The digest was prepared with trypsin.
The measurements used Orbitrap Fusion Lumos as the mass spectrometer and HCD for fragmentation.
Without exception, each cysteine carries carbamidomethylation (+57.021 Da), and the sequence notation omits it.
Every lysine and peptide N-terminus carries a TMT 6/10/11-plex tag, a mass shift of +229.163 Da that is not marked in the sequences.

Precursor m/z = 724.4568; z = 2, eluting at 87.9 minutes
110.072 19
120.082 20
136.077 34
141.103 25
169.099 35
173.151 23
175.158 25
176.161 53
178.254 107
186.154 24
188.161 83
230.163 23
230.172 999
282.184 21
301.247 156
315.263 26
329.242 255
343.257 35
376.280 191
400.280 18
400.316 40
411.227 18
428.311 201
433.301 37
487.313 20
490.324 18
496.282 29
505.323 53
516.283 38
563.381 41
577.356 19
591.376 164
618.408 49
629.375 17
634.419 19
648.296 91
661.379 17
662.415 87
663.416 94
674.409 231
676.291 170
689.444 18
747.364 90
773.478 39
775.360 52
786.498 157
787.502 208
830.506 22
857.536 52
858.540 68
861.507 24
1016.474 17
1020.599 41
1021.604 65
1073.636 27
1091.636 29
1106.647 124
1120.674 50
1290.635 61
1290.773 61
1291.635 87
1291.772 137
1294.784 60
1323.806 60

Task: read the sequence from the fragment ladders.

The precursor sits at m/z 724.4568 with charge 2+, so the neutral mass is 1446.899 Da.

Starting from water plus a proton (19.018), the y series reads from the C-terminus:
y1 376.280: +357.262 = K(+229.16)
y2 505.323: +129.043 = E
y3 618.408: +113.085 = L/I
y4 689.444: +71.036 = A
y5 786.498: +97.054 = P
y6 857.536: +71.038 = A
y7 1020.599: +163.063 = Y
From the last y ion up to MH+: 427.31 = perhaps V + V, after taking off the terminal +229.16

From the N-terminus, the b series, with one proton (1.007) as its origin:
b1 329.242: +328.235 = V with the terminal +229.16
b2 428.311: +99.069 = V
b3 591.376: +163.065 = Y
b4 662.415: +71.039 = A
b6 830.506: +168.091 = a gap that fits A + P (order open)
Gap from the last b ion to MH+ - H2O: 599.39 = a gap, left open

The spectrum is assigned to VVYAPALEK, calculated mass 1446.885 Da. The steps do not tell L from I, so the letters chosen there are not shown by the ladders.

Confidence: 99%
Fragment matches: 136.077 [Y immonium], 230.172 [whole tag], 282.184 [internal PAL], 301.247 [a1], 329.242 [b1], 376.280 [y1], 400.316 [a2], 411.227 [internal PALE], 428.311 [b2], 487.313 [y2-18], 505.323 [y2], 563.381 [a3], 591.376 [b3], 618.408 [y3], 634.419 [a4], 662.415 [b4], 689.444 [y4], 786.498 [y5], 830.506 [b6], 857.536 [y6], 1020.599 [y7]